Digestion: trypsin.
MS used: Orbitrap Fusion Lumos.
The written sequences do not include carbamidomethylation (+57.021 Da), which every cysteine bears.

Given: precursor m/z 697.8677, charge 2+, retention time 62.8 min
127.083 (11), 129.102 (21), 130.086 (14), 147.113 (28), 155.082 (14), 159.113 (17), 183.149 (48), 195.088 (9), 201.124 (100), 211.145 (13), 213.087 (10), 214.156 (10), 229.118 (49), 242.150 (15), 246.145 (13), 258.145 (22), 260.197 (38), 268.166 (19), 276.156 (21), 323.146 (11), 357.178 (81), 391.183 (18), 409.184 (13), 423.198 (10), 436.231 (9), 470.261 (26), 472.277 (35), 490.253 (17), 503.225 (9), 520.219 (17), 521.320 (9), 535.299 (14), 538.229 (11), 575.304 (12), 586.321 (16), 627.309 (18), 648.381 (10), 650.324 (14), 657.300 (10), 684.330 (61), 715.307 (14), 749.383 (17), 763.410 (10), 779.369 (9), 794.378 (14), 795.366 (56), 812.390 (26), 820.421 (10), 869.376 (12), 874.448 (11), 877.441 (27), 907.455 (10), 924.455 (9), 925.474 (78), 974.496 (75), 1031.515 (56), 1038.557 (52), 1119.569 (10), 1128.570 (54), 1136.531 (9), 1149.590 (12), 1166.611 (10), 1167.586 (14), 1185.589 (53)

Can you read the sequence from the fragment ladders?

The 2+ precursor at m/z 697.8677 corresponds to a neutral mass of 1393.721 Da.

y series, reading in from the C-terminus, initial value water plus a proton (19.018):
y1 147.113: +128.095 = K
y2 276.156: +129.043 = E
y3 391.183: +115.027 = D
y4 490.253: +99.070 = V
y5 627.309: +137.056 = H
y6 684.330: +57.021 = G
y7 812.390: +128.060 = Q
y8 925.474: +113.084 = L/I
y9 1038.557: +113.083 = L/I
y10 1166.611: +128.054 = Q
MH+ - last y ion: 228.12 = possibly D + L/I, or E + V

b series, read from the N-terminus, starting from a proton (1.007):
b2 229.118: +228.111 = possibly D + L/I, or E + V, or M + P
b3 357.178: +128.060 = Q
b4 470.261: +113.083 = L/I

Result: [gap 228.111]QLLQGHVDEK, incomplete where a mass is shown. Any L could be I.

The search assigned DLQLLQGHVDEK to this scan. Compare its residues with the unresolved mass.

- DL: calculated 228.111, observed 228.111
Peptide mass: 1393.720 Da (calculated).

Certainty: near certain
Annotated peaks: y1-H2O = 129.102 | y1-NH3 = 130.086 | y1 = 147.113 | internal GH = 195.088 | a2 = 201.124 | internal LQ-CO = 214.156 | b2 = 229.118 | internal LQ = 242.150 | y2-H2O = 258.145 | y2 = 276.156 | internal QGH = 323.146 | b3 = 357.178 | y3 = 391.183 | internal GHVD = 409.184 | internal LQGH = 436.231 | b4 = 470.261 | y4 = 490.253 | y10-NH3++ = 575.304 | y5 = 627.309 | y6 = 684.330 | y7-H2O = 794.378 | y7-NH3 = 795.366 | y7 = 812.390 | y8-H2O = 907.455 | y8 = 925.474 | y9 = 1038.557 | y10-NH3 = 1149.590 | y10 = 1166.611